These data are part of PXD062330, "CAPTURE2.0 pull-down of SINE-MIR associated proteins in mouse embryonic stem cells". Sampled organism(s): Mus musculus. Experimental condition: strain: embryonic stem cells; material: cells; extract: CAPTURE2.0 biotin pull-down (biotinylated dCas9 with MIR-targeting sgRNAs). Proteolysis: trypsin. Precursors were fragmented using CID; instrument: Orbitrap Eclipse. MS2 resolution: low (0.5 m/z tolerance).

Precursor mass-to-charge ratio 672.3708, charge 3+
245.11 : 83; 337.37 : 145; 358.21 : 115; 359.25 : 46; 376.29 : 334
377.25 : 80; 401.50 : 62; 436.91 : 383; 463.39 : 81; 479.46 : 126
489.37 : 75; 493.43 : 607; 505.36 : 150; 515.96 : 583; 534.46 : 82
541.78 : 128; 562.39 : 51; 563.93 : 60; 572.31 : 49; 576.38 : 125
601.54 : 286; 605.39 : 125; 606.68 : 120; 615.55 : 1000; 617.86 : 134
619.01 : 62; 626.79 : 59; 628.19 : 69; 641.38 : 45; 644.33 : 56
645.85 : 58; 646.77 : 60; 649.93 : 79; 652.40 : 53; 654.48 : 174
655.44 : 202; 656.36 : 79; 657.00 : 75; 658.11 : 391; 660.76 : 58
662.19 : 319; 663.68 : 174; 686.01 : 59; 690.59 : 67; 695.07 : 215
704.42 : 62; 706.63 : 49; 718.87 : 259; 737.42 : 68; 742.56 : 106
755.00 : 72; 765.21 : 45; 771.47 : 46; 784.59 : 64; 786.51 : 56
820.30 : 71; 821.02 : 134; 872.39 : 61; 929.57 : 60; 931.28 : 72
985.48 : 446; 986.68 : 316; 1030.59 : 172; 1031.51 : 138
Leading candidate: (tmt)-FN(deam)GHDALPFLPAEK(tmt)
Certainty: highly likely
Modifications: a TMT 6/10/11-plex tag on the N-terminus, deamidation on N2 and a TMT 6/10/11-plex tag on K14 | Formula: C89[13C]8H145N19[15N]2O25 | Theoretical neutral mass: 2014.0930 Da | Precursor mass error: -1.2 ppm | Matched intensity: 48% | Organism: Mus musculus | Precursor neutral mass: 2014.091 Da
Peak assignments: y4++ = 337.37, y1-H2O = 358.21, y1 = 376.29, b6++ = 436.91, b7++ = 493.43, y2 = 505.36, y7++ = 515.96, b8++ = 541.78, y8++ = 572.31, y3 = 576.38, b9++ = 615.55, y4-H2O = 655.44, y5 = 786.51, b6 = 872.39, b7 = 985.48, y7 = 1030.59, y7 M+1 = 1031.51